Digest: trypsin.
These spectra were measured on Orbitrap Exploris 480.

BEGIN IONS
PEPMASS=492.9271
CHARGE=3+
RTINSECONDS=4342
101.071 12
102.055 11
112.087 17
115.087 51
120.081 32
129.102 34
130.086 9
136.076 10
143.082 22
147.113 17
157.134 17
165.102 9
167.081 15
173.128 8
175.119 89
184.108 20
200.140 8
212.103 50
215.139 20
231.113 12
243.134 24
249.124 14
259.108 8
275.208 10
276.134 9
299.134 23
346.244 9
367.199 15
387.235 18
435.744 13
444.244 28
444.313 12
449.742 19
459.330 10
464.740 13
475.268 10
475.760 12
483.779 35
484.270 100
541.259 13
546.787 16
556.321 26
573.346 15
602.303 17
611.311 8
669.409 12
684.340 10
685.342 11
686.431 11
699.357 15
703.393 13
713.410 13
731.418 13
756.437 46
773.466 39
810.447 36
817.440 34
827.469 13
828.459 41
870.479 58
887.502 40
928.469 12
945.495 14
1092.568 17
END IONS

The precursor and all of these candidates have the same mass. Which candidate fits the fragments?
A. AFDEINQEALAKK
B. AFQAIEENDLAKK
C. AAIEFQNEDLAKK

The answer is C. Matched b and y ions stand at 4 for A, 5 for B and 11 for C.

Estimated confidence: 99%
Interpreted peaks: {"101.071": "immonium Q", "102.055": "immonium E", "115.087": "a2", "120.081": "immonium F", "129.102": "y1-H2O", "130.086": "y1-NH3", "143.082": "b2", "147.113": "y1", "275.208": "y2", "346.244": "y3", "367.199": "b4-H2O", "459.330": "y4", "464.740": "y8-NH3^2+", "546.787": "y9^2+", "602.303": "y10-H2O^2+", "611.311": "y10^2+", "703.393": "y6", "817.440": "y7", "928.469": "y8-NH3", "945.495": "y8", "1092.568": "y9"}